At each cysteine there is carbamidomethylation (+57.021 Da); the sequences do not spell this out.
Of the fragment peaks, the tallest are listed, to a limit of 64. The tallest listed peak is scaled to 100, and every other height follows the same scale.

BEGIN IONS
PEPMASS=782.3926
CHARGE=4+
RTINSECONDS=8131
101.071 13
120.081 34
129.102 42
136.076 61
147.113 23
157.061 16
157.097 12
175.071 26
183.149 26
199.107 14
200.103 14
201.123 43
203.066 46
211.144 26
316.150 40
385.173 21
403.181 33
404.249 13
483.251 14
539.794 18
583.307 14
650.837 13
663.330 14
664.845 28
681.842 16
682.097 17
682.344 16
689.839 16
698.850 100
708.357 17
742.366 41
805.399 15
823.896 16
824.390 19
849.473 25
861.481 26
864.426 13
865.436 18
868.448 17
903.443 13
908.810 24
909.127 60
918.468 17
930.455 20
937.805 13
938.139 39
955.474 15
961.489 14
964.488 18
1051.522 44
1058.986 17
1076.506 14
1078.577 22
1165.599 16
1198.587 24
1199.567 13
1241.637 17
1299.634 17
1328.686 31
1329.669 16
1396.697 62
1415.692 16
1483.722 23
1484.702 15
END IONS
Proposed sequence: SDISPLTPRESSPLYSPTFSDSTSAVKEK (strong, 90%)
Chemical formula: C136H216N34O50
Error: +0.3 ppm
Matched intensity: 58%
From protein: Microtubule-associated protein 1B (MAP1B, P46821)
Protein's organism: Homo sapiens
Precursor neutral mass: 3125.541 Da
Order taken from the database: S1-D2, P5-L14, S22-V26, K27-E28
Matched peaks: 698.850 y(13) 2+, 1396.697 y(13), 136.076 imm Y, 203.066 b(2), 1051.522 y(10), 201.123 internal-IS, 129.102 y(1)-H2O, 742.366 y(14) 2+, 316.150 b(3), 938.139 y(26) 3+ iso1, 120.081 imm F, 403.181 b(4), 175.071 a(2), 211.144 internal-PL, 183.149 internal-PL-CO, 849.473 y(8), 1198.587 y(11), 1483.722 y(14), 147.113 y(1), 385.173 b(4)-H2O, 824.390 y(15) 2+ iso1, 964.488 y(9), 1299.634 y(12), 689.839 y(13)-H2O 2+, 823.896 y(15) 2+, 199.107 internal-TP, 404.249 y(3), 937.805 y(26) 3+

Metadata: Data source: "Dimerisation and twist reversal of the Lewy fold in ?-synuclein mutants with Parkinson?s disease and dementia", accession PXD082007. The specimen is from Homo sapiens. Sample details: material: brain; extract: sarkosyl-insoluble fraction; method: label-free LC-MS/MS, Q Exactive Plus. The enzyme used for digestion was trypsin. The technique used to fragment the peptides was HCD.